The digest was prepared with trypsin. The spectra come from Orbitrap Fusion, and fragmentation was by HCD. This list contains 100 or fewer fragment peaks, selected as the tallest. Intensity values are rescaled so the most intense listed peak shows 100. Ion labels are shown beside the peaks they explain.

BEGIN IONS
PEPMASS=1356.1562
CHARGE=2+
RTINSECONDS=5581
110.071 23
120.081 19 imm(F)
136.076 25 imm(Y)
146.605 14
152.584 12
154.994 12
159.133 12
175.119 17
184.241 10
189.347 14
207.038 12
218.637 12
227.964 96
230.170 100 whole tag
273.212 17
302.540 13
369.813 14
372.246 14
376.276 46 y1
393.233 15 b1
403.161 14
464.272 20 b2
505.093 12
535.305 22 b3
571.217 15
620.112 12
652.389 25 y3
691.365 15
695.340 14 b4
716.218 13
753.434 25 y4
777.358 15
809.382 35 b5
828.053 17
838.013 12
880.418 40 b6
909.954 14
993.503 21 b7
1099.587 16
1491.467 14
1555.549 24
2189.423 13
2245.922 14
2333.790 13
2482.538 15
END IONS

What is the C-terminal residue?
Lysine, written K.

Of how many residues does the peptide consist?
It contains 20 residues.

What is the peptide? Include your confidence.
[TMT6plex]-YAAC[Carbamidomethyl]NAIGQMSTDFAQTFEK[TMT6plex], 90%